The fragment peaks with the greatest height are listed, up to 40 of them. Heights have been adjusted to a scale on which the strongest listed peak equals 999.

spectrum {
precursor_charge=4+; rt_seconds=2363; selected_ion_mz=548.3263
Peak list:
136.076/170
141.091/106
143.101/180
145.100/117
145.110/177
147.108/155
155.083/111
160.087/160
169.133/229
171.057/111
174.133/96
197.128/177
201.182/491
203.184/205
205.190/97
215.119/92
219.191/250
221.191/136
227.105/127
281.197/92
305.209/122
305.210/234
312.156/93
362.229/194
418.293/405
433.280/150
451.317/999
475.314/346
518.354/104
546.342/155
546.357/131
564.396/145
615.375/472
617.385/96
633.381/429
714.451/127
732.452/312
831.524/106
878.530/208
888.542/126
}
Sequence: (itraq8)-LGASVVGIDPVAENIK(itraq8)
Certainty: 99%
Other possibilities: none
Elemental formula: C84[13C]14H168N24[15N]2O29; Theoretical neutral mass: 2189.2881 Da; Mass error: -5.5 ppm; Intensity explained: 56%; Cleavages seen: 10 of 15; Protein: Ubiquinone biosynthesis O-methyltransferase, mitochondrial (Coq3, Q8BMS4); Location: 168-183; Taxon: Mus musculus
Annotated peaks: 169.13 int. PV-CO; 197.13 int. PV; 305.21 tag ion; 312.16 int. DPV; 418.29 b1; 451.32 y1; 475.31 b2; 518.35 a3; 546.36 b3; 564.40 y2; 615.38 b4-H2O; 633.38 b4; 714.45 b5-H2O; 732.45 b5; 831.52 b6; 878.53 y5; 888.54 b7

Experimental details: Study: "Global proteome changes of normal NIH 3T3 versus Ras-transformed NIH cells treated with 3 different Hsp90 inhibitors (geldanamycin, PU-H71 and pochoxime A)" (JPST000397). Origin (species): Mus musculus. Sample conditions: material: cultured fibroblast cells; time: 24 h treatment; medium: DMEM with 10% fetal bovine serum; mixed in run: normal NIH-3T3 and Ras-transformed NIH-3T3 cells treated with vehicle (DMSO), geldanamycin, PU-H71 or pochoxime A. The protease here was trypsin. Measurements were performed with TripleTOF 5600 as the instrument.